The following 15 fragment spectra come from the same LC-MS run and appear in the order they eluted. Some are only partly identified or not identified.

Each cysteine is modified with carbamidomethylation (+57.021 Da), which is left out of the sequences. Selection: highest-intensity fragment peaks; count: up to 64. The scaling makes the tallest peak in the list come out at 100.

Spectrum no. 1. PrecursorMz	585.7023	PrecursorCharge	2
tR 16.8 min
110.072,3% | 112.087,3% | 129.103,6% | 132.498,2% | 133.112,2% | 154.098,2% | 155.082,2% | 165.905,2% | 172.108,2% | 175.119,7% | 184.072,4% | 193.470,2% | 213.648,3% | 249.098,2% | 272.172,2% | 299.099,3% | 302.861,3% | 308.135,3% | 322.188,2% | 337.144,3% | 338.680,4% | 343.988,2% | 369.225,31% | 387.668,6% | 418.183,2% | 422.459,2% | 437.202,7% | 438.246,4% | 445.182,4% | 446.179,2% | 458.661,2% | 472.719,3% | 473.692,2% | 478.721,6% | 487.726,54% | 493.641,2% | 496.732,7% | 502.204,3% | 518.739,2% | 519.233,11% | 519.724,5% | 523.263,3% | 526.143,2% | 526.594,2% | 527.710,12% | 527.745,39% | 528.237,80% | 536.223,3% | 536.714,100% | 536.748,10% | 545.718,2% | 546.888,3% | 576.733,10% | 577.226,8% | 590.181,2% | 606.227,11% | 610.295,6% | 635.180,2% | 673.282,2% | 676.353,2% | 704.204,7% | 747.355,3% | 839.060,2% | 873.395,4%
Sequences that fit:
* S[+79.9663]GGDTHS[+79.9663]PPR (99%)
Calculated mass: 1169.3904 Da
Protein's organism: Homo sapiens
Measured neutral mass: 1169.390 Da
Annotated peaks:
110.072 → Imm-H
112.087 → Imm-R-NH3
175.119 → y1
184.072 → b3-H3PO4
272.172 → y2
299.099 → b4-H3PO4
337.144 → y5^2
338.680 → y6-H3PO4^2
369.225 → y3
387.668 → y6^2
438.246 → y4-H3PO4
445.182 → y7^2
473.692 → y8^2
502.204 → y9^2
536.223 → y4
536.714 → parent-H3PO4^2
635.180 → b6
673.282 → y5
676.353 → y6-H3PO4
704.204 → b7-H3PO4

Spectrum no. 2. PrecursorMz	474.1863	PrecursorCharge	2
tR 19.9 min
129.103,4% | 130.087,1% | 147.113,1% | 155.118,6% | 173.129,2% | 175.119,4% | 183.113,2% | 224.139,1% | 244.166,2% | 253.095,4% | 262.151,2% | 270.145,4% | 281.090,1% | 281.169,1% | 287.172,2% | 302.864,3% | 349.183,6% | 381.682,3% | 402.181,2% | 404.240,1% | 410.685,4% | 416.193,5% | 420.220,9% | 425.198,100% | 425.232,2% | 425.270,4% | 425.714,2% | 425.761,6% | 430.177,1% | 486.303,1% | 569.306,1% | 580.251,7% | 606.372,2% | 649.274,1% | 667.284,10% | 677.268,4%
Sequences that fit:
* S[+79.9663]LSCASSR (98%)
Calculated mass: 946.3579 Da
Protein's organism: Homo sapiens
Measured neutral mass: 946.358 Da
Annotated peaks:
175.119 → y1
183.113 → b2-H3PO4
253.095 → a2
262.151 → y2
270.145 → b3-H3PO4
281.090 → b2
349.183 → y3
381.682 → y7-H2O^2
420.220 → y4
425.198 → parent-H3PO4^2
430.177 → b4-H3PO4
580.251 → y5
649.274 → y6-H2O
667.284 → y6

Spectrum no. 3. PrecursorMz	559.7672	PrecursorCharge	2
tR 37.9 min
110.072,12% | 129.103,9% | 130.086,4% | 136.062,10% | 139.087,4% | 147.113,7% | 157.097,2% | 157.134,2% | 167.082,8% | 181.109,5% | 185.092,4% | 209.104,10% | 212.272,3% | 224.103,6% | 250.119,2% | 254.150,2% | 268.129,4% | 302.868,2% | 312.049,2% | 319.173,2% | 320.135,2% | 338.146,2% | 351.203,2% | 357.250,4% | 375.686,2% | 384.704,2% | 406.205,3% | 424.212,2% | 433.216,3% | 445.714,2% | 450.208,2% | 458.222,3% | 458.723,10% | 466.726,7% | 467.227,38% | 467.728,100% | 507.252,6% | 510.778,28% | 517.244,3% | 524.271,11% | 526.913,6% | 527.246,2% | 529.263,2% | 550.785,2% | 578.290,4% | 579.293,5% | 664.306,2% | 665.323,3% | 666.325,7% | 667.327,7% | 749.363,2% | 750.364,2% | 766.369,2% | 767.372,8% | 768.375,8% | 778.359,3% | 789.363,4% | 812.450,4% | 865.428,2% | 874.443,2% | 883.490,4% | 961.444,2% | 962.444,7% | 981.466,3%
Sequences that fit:
* HAELSGS[+79.9663]PLK (65%)
* HAELS[+79.9663]GSPLK (30%)
Protein's organism: Homo sapiens
Measured neutral mass: 1117.520 Da
Annotated peaks for the first candidate:
110.072 → Imm-H
129.103 → y1-H2O
130.086 → y1-NH3
147.113 → y1
181.109 → a2
209.104 → b2
320.135 → b3-H2O
338.146 → b3
357.250 → y3
433.216 → b4-H2O
510.778 → parent-H3PO4^2
664.306 → b7-H3PO4
812.450 → y8-H3PO4
874.443 → b9-H3PO4
883.490 → y9-H3PO4
981.466 → y9

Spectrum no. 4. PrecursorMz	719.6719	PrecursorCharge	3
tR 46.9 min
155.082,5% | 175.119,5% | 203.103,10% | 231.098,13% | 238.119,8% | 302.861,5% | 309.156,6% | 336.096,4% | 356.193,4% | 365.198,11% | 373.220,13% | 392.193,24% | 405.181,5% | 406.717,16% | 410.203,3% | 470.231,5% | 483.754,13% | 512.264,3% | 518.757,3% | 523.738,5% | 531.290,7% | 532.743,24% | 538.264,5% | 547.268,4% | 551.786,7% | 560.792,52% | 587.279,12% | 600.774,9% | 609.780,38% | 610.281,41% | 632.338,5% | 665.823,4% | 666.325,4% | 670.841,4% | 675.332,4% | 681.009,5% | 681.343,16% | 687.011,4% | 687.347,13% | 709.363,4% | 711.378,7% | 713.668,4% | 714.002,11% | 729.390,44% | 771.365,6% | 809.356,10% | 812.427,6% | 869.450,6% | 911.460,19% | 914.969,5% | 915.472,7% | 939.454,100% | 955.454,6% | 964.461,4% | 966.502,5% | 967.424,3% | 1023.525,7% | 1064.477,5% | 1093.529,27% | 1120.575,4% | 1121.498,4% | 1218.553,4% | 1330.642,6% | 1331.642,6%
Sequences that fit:
* TEEARPSPAPGPGT[+79.9663]PTGTPTR (99%)
Calculated mass: 2155.9899 Da
Protein's organism: Homo sapiens
Measured neutral mass: 2155.994 Da
Annotated peaks:
155.082 → PG internal
175.119 → y1
203.103 → a2
231.098 → b2
309.156 → PGPG internal
336.096 → PGT[+79.9663] internal
356.193 → y3-NH3
365.198 → y7^2
373.220 → y3
406.717 → y8-H3PO4^2
470.231 → b9^2
483.754 → y10-H3PO4^2
512.264 → y11-H3PO4^2
518.757 → b10^2
523.738 → y10-H2O^2
531.290 → y5
532.743 → y10^2
538.264 → b11-H2O^2
547.268 → b11^2
560.792 → y12-H3PO4^2
587.279 → b5
600.774 → y12-H2O^2
609.780 → y12^2
610.281 → y12^2 M+1
632.338 → y6
665.823 → b14-H3PO4^2
666.325 → b6-H2O
687.011 → parent-H3PO4^3
711.378 → y7-H2O
713.668 → parent-H2O^3
714.002 → parent-NH3^3
729.390 → y7
771.365 → b7
812.427 → y8-H3PO4
869.450 → y9-H3PO4
911.460 → a9
914.969 → y19-H3PO4^2
915.472 → y19-H3PO4^2 M+1
939.454 → b9
966.502 → y10-H3PO4
967.424 → y9
1023.525 → y11-H3PO4
1064.477 → y10
1093.529 → b11
1120.575 → y12-H3PO4
1121.498 → y11
1218.553 → y12
1330.642 → b14-H3PO4
1331.642 → b14-H3PO4 M+1

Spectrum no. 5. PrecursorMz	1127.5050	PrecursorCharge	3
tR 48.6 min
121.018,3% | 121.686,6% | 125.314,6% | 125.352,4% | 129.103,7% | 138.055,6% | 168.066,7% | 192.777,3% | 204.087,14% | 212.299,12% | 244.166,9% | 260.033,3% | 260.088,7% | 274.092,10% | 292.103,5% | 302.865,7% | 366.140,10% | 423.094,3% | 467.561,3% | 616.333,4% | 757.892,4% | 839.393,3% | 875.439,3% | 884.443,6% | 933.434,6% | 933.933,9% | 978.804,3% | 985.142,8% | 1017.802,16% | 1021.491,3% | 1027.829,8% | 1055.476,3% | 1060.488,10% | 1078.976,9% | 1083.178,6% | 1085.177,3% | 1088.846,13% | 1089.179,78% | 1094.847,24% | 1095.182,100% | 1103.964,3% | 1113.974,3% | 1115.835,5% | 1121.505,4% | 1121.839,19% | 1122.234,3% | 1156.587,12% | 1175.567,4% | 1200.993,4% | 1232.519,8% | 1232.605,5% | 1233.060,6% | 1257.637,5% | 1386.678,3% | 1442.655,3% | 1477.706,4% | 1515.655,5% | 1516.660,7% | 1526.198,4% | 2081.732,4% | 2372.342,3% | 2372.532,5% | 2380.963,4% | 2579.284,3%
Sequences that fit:
* SDGAPASDSKPGSSEAAPS[+79.9663]SKETPAATEAPSSTPK (45%)
* SDGAPASDSKPGSSEAAPSS[+79.9663]KETPAATEAPSSTPK (40%)
Protein's organism: Homo sapiens
Measured neutral mass: 3379.493 Da
Annotated peaks for the first candidate:
129.103 → y1-H2O
244.166 → y2
260.088 → b3
616.333 → y6
757.892 → y15^2
884.443 → y18-H3PO4^2
933.434 → y18^2
933.933 → y18^2 M+1
1060.488 → y21-NH3^2
1094.847 → parent-H3PO4^3
1103.964 → b23-H2O^2
1121.505 → parent-H2O^3
1121.839 → parent-NH3^3
1156.587 → y12
1233.060 → y25^2
1257.637 → y13
1386.678 → y14
1515.655 → b17
1516.660 → b17 M+1

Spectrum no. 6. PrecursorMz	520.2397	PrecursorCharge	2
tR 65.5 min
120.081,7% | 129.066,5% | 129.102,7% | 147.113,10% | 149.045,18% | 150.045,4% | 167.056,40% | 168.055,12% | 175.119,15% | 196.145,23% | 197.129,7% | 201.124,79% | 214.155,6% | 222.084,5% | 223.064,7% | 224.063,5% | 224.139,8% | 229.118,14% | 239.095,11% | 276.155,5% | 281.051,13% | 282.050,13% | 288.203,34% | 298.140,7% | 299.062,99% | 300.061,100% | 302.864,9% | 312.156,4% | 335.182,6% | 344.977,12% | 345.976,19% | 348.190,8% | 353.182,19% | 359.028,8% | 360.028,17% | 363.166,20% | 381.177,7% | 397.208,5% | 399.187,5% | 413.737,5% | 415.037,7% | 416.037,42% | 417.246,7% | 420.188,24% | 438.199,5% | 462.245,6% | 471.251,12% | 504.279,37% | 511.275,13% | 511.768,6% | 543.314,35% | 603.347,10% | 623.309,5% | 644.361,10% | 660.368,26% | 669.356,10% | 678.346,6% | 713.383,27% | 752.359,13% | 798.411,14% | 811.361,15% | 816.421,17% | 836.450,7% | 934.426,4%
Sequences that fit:
* DLS[+79.9663]TPGLEK (95%)
Calculated mass: 1038.4635 Da
Protein's organism: Homo sapiens
Measured neutral mass: 1038.465 Da
Annotated peaks:
129.102 → y1-H2O
147.113 → y1
201.124 → a2
229.118 → b2
276.155 → y2
298.140 → b3-H3PO4
397.208 → PGLE internal
399.187 → b4-H3PO4
413.737 → y8-H3PO4^2
471.251 → parent-H3PO4^2
543.314 → y5
644.361 → y6
713.383 → y7-H3PO4
811.361 → y7

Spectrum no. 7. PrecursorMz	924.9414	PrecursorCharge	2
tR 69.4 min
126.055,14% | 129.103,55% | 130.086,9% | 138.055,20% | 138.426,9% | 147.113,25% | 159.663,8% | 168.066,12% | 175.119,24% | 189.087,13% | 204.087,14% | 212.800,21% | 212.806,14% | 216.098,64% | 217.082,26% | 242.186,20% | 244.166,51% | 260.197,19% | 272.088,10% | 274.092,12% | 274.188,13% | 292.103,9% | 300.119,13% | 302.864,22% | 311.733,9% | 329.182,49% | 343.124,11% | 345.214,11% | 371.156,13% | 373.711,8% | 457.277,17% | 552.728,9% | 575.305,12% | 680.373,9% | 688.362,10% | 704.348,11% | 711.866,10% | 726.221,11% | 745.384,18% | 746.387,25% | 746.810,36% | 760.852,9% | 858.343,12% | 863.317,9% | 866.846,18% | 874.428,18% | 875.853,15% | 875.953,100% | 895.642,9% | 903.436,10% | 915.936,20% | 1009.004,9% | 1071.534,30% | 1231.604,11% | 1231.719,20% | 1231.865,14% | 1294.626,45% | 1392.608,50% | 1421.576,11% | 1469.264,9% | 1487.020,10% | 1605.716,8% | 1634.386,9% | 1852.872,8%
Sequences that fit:
* TNLKPGS[+79.9663]PSDLENATPK (98%)
Calculated mass: 1847.8666 Da
Protein's organism: Homo sapiens
Measured neutral mass: 1847.868 Da
Annotated peaks:
129.103 → y1-H2O
130.086 → y1-NH3
147.113 → y1
216.098 → b2
242.186 → LK internal
244.166 → y2
300.119 → PSD internal
329.182 → b3
345.214 → y3
457.277 → b4
680.373 → b7-H3PO4
711.866 → y14-H3PO4^2
760.852 → y14^2
875.953 → parent-H3PO4^2
915.936 → parent-H2O^2
1071.534 → y10
1294.626 → y13-H3PO4
1392.608 → y13
1605.716 → b15

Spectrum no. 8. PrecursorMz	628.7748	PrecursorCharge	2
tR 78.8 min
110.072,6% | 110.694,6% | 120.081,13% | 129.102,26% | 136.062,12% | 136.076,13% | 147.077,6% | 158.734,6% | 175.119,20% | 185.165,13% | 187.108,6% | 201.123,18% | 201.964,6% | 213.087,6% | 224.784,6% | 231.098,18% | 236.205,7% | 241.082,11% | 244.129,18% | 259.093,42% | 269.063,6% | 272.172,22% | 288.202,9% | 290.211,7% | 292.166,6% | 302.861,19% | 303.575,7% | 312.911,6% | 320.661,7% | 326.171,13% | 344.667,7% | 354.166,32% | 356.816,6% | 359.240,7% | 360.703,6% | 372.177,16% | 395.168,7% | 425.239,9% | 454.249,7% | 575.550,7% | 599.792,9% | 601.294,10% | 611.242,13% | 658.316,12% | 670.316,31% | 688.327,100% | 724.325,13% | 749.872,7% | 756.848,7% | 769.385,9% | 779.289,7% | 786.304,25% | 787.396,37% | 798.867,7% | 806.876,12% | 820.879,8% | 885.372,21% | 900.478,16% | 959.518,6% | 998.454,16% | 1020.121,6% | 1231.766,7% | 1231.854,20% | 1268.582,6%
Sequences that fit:
* EELVSS[+79.9663]DELR (95%)
Calculated mass: 1255.5333 Da
Protein's organism: Homo sapiens
Measured neutral mass: 1255.535 Da
Annotated peaks:
175.119 → y1
187.108 → VS internal
231.098 → a2
241.082 → b2-H2O
259.093 → b2
288.202 → y2
344.667 → y6-H3PO4^2
354.166 → b3-H2O
372.177 → b3
601.294 → y5-H3PO4
688.327 → y6-H3PO4
786.304 → y6
787.396 → y7-H3PO4
885.372 → y7
900.478 → y8-H3PO4
998.454 → y8

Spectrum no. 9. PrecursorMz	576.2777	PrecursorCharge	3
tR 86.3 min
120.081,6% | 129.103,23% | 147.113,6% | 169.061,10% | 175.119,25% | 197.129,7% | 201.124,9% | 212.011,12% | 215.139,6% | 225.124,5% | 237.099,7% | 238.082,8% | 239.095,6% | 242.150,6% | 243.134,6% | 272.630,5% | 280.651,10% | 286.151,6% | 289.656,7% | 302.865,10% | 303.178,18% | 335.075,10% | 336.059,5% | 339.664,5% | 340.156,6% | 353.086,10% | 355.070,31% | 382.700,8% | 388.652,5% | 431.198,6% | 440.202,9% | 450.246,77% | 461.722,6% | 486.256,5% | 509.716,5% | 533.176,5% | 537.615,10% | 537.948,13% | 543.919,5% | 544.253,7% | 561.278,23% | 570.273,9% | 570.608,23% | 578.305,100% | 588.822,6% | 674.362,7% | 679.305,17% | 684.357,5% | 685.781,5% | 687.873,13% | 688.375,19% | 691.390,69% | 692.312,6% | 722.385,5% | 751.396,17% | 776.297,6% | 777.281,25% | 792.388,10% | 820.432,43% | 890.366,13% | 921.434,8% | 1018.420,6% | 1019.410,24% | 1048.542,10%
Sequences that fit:
* QGS[+79.9663]PTKDIEIQFQR (99%)
Calculated mass: 1725.8087 Da
Protein's organism: Homo sapiens
Measured neutral mass: 1725.811 Da
Annotated peaks:
120.081 → Imm-F
169.061 → b2-NH3
175.119 → y1
215.139 → IE-CO internal
225.124 → IE-H2O internal
242.150 → IQ internal
243.134 → IE internal
286.151 → y2-NH3
289.656 → y4^2
303.178 → y2
335.075 → b3-H2O
336.059 → b3-NH3
353.086 → b3
388.652 → b7-H2O^2
450.246 → y3
486.256 → KDIE internal
509.716 → b9-H2O^2
533.176 → b5-H2O
561.278 → y4-NH3
570.273 → parent-H2O^3
578.305 → y4
588.822 → y9^2
674.362 → y5-NH3
684.357 → PTKDIE internal
687.873 → y11^2
688.375 → y11^2 M+1
691.390 → y5
722.385 → y12-H3PO4^2
776.297 → b7-H2O
777.281 → b7-NH3
820.432 → y6
890.366 → b8-NH3
1018.420 → b9-H2O
1019.410 → b9-NH3
1048.542 → y8

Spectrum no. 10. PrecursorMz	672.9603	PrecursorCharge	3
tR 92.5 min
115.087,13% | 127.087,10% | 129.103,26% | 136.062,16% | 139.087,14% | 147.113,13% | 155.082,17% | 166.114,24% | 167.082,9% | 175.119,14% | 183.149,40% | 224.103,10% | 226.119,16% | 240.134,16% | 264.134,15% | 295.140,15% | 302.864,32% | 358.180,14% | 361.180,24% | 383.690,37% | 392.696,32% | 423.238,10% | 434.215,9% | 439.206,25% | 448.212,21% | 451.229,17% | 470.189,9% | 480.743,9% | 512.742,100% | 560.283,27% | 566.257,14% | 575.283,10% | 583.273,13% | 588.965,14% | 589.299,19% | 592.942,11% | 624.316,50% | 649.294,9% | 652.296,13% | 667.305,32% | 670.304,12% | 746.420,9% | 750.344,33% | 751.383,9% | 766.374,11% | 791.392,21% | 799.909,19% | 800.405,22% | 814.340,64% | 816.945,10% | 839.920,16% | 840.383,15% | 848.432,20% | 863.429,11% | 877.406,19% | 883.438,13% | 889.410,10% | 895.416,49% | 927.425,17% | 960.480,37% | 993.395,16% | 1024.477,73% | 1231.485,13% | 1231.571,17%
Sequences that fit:
* EKDDLS[+79.9663]PQPLM[+15.9949]TDFER (99%)
Calculated mass: 2015.8547 Da
Protein's organism: Homo sapiens
Measured neutral mass: 2015.859 Da
Annotated peaks:
175.119 → y1
226.119 → y3^2
240.134 → b2-H2O
358.180 → PLM[+15.9949] internal
448.212 → b8-H3PO4^2
451.229 → y3
470.189 → b4-H2O
480.743 → y8-CH4SO^2
512.742 → y8^2
566.257 → y4
583.273 → b5-H2O
649.294 → y5-H2O
667.305 → y5
670.304 → b6-H3PO4
750.344 → y6-CH4SO
814.340 → y6
863.429 → y7-CH4SO
895.416 → b8-H3PO4
927.425 → y7
960.480 → y8-CH4SO
993.395 → b8
1024.477 → y8
1231.571 → y10-H2O

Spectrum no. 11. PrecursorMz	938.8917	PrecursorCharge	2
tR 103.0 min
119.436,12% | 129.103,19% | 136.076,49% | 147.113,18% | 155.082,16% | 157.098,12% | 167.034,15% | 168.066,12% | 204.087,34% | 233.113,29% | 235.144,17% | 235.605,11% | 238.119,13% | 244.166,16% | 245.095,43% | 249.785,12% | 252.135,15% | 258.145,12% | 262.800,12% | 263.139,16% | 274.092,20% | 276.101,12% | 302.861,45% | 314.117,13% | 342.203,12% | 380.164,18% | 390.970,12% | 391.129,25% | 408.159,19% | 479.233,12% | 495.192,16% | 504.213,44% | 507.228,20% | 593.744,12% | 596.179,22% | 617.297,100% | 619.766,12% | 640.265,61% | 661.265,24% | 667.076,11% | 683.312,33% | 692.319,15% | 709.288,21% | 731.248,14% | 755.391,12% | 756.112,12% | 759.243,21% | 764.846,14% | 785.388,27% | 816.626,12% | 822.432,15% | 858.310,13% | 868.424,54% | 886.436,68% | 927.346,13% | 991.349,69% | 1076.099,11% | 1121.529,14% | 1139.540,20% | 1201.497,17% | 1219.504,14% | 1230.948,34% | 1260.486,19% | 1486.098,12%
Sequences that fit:
* ILDQM[+15.9949]PATPSS[+79.9663]PM[+15.9949]YVD (80%)
* ILDQM[+15.9949]PATPS[+79.9663]SPM[+15.9949]YVD (10%)
Protein's organism: Homo sapiens
Measured neutral mass: 1875.769 Da
Annotated peaks for the first candidate:
136.076 → Imm-Y
233.113 → y2
342.203 → b3
391.129 → DQM[+15.9949] internal
408.159 → PM[+15.9949]Y internal
504.213 → LDQM[+15.9949] internal
507.228 → PM[+15.9949]YV internal
596.179 → PSS[+79.9663]PM[+15.9949] internal
617.297 → b5
640.265 → y5
709.288 → y6-H3PO4
759.243 → PSS[+79.9663]PM[+15.9949]Y internal
785.388 → b7
822.432 → b8-CH4SO
868.424 → b8-H2O
886.436 → b8
927.346 → y8-CH4SO
991.349 → y8
1139.540 → b11-H3PO4
1219.504 → b11-H2O
1260.486 → y11

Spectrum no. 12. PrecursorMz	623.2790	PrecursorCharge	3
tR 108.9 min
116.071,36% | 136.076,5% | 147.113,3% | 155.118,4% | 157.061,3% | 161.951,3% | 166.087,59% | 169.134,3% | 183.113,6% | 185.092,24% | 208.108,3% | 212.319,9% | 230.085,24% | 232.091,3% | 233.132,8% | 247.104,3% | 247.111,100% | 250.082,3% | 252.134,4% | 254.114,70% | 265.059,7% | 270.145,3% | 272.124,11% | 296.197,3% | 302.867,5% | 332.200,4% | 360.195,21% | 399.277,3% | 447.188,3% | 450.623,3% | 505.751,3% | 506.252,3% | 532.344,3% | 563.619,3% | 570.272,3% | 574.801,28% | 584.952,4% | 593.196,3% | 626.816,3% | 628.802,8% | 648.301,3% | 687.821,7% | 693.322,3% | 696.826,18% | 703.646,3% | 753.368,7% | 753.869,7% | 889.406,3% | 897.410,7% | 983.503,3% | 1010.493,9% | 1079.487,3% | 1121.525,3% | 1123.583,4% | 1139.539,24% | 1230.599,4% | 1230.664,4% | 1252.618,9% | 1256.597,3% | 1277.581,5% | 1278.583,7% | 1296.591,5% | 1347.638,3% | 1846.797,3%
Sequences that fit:
* VM[+15.9949]IPTAPHTEYIESS[+79.9663]P (85%)
* anything else (15%)
Calculated mass: 1866.8111 Da
Protein's organism: Homo sapiens
Measured neutral mass: 1866.815 Da
Annotated peaks:
116.071 → y1
136.076 → Imm-Y
183.113 → b2-CH4SO
185.092 → y2-H3PO4
247.111 → b2
252.134 → PTA-H2O internal
265.059 → y2-H2O
270.145 → PTA internal
272.124 → y3-H3PO4
296.197 → b3-CH4SO
332.200 → a3
360.195 → b3
628.802 → b11^2
1256.597 → b11

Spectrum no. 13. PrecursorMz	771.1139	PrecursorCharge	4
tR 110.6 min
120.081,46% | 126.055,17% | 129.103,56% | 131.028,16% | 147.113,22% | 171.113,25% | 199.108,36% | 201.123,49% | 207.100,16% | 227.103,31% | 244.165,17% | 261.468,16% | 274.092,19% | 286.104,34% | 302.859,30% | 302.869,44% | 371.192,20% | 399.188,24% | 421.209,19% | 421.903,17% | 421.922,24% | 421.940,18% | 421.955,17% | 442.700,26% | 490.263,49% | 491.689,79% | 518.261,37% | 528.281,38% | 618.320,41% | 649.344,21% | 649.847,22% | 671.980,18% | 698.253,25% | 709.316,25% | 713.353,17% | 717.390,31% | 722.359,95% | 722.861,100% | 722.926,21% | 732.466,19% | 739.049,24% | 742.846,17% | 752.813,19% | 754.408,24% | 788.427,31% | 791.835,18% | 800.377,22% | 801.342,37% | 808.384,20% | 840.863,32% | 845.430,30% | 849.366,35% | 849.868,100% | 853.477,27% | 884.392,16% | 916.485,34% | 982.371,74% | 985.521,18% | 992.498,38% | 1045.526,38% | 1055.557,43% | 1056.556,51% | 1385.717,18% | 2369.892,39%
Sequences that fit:
* KAPQSLEVMAIESPPPPEPTPADCQS[+79.9663]PK (90%)
Calculated mass: 3080.4236 Da
Protein's organism: Homo sapiens
Measured neutral mass: 3080.426 Da
Annotated peaks:
129.103 → y1-H2O
147.113 → y1
244.165 → y2
421.209 → PPPE internal
442.700 → y8-H3PO4^2
491.689 → y8^2
518.261 → PPPPE internal
528.281 → b10^2
649.344 → b12^2
649.847 → b12^2 M+1
754.408 → b7
791.835 → y14-H2O^2
800.377 → y15-H3PO4^2
849.366 → y15^2
853.477 → b8
884.392 → y8-H3PO4
982.371 → y8
1055.557 → b10
1056.556 → b10 M+1

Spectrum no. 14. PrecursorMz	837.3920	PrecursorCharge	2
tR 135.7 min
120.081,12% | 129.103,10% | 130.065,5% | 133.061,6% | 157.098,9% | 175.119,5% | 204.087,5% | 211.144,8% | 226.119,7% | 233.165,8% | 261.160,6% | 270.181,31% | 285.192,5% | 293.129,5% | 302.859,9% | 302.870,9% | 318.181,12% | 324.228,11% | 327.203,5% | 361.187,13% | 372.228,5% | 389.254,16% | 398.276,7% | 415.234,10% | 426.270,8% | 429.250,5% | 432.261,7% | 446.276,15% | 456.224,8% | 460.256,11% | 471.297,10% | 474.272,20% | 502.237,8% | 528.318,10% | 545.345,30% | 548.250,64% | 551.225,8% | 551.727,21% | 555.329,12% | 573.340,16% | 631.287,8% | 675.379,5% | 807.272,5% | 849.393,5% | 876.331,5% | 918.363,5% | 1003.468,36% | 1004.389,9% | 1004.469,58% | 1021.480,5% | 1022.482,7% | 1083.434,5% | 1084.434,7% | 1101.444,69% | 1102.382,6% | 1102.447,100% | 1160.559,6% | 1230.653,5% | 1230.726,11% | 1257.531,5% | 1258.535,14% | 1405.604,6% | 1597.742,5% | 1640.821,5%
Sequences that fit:
* GVLFGVPGAFT[+79.9663]PGCSK (99%)
Calculated mass: 1672.7684 Da
Protein's organism: Homo sapiens
Measured neutral mass: 1672.769 Da
Annotated peaks:
120.081 → Imm-F
129.103 → a2
157.098 → b2
226.119 → PGA internal
270.181 → b3
318.181 → LFG internal
446.276 → a5
474.272 → b5
502.237 → y10-H3PO4^2
545.345 → a6
548.250 → y5
551.225 → y10^2
555.329 → b6-H2O
573.340 → b6
631.287 → y6-H3PO4
849.393 → y8-H3PO4
876.331 → y7
1003.468 → y10-H3PO4
1004.389 → y9
1083.434 → y10-H2O
1084.434 → y10-H2O M+1
1101.444 → y10
1257.531 → y12

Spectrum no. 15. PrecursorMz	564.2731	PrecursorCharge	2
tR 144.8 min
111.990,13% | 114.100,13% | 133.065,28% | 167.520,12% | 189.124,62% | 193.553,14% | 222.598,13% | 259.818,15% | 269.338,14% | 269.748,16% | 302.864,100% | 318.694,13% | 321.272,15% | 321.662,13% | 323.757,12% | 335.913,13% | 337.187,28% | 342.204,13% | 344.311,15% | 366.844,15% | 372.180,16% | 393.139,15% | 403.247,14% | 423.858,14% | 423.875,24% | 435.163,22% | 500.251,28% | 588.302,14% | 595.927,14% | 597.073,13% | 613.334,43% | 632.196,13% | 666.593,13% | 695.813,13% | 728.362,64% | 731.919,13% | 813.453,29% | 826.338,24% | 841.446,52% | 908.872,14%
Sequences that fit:
* AS[+79.9663]PVYLDILG (99%)
Calculated mass: 1126.5311 Da
Protein's organism: Homo sapiens
Measured neutral mass: 1126.532 Da
Annotated peaks:
189.124 → y2
337.187 → b4-H3PO4
342.204 → LDI internal
435.163 → b4
500.251 → b5-H3PO4
588.302 → PVYLD internal
613.334 → b6-H3PO4
728.362 → b7-H3PO4
826.338 → b7
841.446 → b8-H3PO4

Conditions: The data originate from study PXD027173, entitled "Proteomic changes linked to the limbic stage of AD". Biological source: Homo sapiens. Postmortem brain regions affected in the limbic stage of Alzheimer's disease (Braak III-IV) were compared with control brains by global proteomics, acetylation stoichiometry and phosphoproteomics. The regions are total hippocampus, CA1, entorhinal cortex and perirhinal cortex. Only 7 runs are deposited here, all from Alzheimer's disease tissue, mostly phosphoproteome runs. The sample: material: brain tissue, entorhinal cortex; clinical group: Alzheimer's disease (Braak stage III-IV); extract: Fe(III)-IMAC phosphopeptide enrichment. The peptides come from proteins digested with trypsin. Measured on Q Exactive HF (HCD).